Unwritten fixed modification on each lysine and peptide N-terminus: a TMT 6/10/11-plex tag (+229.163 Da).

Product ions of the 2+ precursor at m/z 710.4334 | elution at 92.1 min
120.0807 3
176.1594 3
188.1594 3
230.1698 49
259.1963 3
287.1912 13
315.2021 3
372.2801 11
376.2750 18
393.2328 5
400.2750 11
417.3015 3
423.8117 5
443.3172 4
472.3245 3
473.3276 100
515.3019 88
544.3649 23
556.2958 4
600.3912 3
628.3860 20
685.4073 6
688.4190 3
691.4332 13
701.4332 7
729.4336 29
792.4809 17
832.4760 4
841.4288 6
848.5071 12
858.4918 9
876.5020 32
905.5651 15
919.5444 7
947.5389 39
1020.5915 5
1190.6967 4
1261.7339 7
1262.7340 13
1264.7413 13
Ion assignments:
376.2750 y1
473.3276 y2
544.3649 y3
691.4332 y4
792.4809 y5
905.5651 y6
1020.5915 y7
287.1912 b1
400.2750 b2
515.3019 b3
628.3860 b4
729.4336 b5
876.5020 b6
947.5389 b7
858.4918 b6-H2O
259.1963 a1
372.2801 a2
600.3912 a4
848.5071 a6
919.5444 a7
701.4332 precursor-H2O(2+)
120.0807 imm F
230.1698 whole tag
Assignment: GLDITFAPK
Confidence: confident, 99%
PTMs: only the fixed ones
Molecular formula: C61[13C]8H112N12[15N]2O17
Theoretical neutral mass: 1418.8539 Da
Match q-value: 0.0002
Stretches of unproven order: none

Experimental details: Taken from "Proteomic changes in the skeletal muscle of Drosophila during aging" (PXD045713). Material from Drosophila melanogaster was analysed. Conditions of this sample: run type: fraction series; strain: w1118; material: thorax (skeletal muscle), male; mixed conditions: age 1 week and 8 weeks; fraction: 2. Digestion protease: trypsin. Measured on Orbitrap Fusion (HCD).